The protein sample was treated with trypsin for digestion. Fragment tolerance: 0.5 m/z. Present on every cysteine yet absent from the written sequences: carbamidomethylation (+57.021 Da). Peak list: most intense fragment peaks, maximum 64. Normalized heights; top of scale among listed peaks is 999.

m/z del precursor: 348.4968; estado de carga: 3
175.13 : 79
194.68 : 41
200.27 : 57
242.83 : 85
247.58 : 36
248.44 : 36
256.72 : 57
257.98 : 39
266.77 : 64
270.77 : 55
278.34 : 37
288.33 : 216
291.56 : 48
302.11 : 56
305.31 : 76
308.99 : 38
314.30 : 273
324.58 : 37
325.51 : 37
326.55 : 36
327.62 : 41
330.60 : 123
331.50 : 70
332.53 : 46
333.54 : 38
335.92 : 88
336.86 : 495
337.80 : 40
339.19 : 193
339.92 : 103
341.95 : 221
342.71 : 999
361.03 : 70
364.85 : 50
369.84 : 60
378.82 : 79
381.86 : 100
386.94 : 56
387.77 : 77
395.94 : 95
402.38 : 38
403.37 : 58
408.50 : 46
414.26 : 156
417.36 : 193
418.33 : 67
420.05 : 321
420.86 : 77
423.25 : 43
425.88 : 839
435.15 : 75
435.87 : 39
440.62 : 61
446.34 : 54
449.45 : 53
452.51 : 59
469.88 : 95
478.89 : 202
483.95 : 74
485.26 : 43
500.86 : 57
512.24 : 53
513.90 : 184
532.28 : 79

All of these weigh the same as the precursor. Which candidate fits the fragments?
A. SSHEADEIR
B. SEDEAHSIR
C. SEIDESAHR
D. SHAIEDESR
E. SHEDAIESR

Select A (SSHEADEIR). Matched b and y ions by option: 12 for A, 10 for B, 6 for C, 4 for D and 6 for E.

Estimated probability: 99%
Labelled peaks:
mz,ion
288.33,y(2)
417.36,y(3)
532.28,y(4)
478.89,y(8)++
512.24,b(5)
314.30,b(6)++
469.88,y(8)-H2O++
342.71,parent-H2O+++
418.33,y(3) iso1